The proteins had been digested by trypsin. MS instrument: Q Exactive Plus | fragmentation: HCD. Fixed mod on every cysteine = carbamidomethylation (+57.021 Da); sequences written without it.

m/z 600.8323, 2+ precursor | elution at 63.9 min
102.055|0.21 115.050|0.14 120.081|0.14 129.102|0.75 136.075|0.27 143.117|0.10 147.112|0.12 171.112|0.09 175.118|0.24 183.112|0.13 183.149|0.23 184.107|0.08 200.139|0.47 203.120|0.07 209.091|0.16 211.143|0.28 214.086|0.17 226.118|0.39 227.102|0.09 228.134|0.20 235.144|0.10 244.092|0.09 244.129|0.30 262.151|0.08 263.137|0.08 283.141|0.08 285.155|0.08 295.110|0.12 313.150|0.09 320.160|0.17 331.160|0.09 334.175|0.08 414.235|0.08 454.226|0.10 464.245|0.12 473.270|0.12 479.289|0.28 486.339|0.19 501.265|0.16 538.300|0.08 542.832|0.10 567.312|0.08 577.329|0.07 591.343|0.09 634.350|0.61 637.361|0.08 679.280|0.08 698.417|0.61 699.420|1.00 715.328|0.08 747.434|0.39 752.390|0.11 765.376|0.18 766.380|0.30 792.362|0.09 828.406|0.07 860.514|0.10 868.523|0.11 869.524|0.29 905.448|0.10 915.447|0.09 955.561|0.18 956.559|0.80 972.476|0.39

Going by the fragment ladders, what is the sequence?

With m/z 600.8323 and charge 2+, the precursor has a neutral mass of 1199.650 Da.

The y series goes from the C-terminus, and its starting value is water plus a proton (19.018):
y1 175.118: +156.100 = R
y(n) 464.245: +289.127 = an unresolved gap
y(n) 577.329: +113.084 = L/I
y(n) 634.350: +57.021 = G
y(n) 747.434: +113.084 = L/I
y(n) 860.514: +113.080 = L/I
Remaining mass between the last y ion and MH+: 340.14 = an unresolved gap

b ions: N-terminus first, starting mass one proton (1.007):
b(n) 115.050: +114.043 = possibly N, or G + G
b(n) 244.092: +129.042 = E
b(n) 454.226: +210.134 = a gap (could be L/I + P, in either order)
b(n) 567.312: +113.086 = L/I

Given the precursor mass, the b ion at 244.092 and the y ion at 860.514 break bonds that are 97.06 apart: P

The steps fix <114.043>EPLLGL<289.127>R, where a mass stands for residues that they leave open. I and L are not distinguished.

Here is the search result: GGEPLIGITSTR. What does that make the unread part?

114.043: GG, 114.043 by calculation
289.127: TST, 289.127 by calculation
The whole peptide comes to 1199.651 Da, against 1199.650 measured.

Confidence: 99%
Ions assigned: 175.12 y1, 464.25 y4, 577.33 y5, 634.35 y6, 747.43 y7, 860.51 y8, 479.29 y9++, 115.05 b2, 244.09 b3, 454.23 b5, 567.31 b6, 102.06 Imm-E
Further peaks fit a co-eluting peptide: NLGYDVTYVR (2+, m/z 600.31): 228.13 b2, 285.16 b3, 538.30 y4, 637.36 y5, 752.39 y6, 972.48 y8